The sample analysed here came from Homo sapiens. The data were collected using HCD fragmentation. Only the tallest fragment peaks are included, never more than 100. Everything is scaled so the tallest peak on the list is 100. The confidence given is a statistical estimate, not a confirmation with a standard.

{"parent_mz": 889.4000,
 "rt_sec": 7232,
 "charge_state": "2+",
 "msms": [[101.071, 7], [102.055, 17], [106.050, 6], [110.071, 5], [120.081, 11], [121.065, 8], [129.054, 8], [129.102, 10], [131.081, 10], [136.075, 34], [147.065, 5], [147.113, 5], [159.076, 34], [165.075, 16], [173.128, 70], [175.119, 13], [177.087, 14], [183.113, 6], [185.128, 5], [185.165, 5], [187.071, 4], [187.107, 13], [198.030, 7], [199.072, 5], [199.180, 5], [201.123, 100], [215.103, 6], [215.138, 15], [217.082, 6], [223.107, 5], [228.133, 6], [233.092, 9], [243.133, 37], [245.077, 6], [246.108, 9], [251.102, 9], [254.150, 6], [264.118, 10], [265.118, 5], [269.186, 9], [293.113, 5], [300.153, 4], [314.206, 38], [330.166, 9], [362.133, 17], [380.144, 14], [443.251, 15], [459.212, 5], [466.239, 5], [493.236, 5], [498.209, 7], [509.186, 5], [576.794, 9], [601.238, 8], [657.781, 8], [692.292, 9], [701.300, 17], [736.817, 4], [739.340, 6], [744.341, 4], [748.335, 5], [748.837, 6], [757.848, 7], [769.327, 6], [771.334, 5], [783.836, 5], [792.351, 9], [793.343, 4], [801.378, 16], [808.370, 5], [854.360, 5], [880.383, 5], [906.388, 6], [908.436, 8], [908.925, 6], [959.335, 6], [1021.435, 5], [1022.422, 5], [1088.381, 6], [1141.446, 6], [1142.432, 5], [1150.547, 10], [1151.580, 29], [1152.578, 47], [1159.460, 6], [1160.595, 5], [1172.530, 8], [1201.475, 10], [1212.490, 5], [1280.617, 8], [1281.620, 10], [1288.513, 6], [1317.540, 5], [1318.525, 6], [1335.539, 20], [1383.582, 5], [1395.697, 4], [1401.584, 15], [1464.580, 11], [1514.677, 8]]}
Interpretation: SLLEGQEDHYNN[Deamidated]LSAS (prob. 60%) or SLLEGQEDHYN[Deamidated]NLSAS (prob. 40%)
Protein: Keratin, type I cytoskeletal 19 (KRT19, P08727)
Protein positions: 382-397
Peak labels for the first candidate: 101.071 (immonium Q) | 102.055 (immonium E) | 106.050 (y_1) | 110.071 (immonium H) | 136.075 (immonium Y) | 159.076 (y_2-H2O) | 173.128 (a_2) | 177.087 (y_2) | 183.113 (b_2-H2O) | 187.071 (internal EG) | 201.123 (b_2) | 215.138 (internal LE-CO) | 217.082 (internal ED-CO) | 243.133 (internal LE) | 245.077 (internal ED) | 246.108 (y_3-H2O) | 264.118 (y_3) | 300.153 (internal LEG) | 314.206 (b_3) | 443.251 (b_4) | 692.292 (b_12-H2O++) | 701.300 (b_12++) | 748.837 (b_13-H2O++) | 757.848 (b_13++) | 769.327 (y_7) | 792.351 (b_14-H2O++) | 880.383 (precursor-H2O++) | 906.388 (y_8) | 1021.435 (y_9) | 1172.530 (b_10) | 1317.540 (y_12-H2O) | 1318.525 (y_12-NH3) | 1335.539 (y_12) | 1383.582 (b_12-H2O) | 1401.584 (b_12) | 1464.580 (y_13) | 1514.677 (b_13)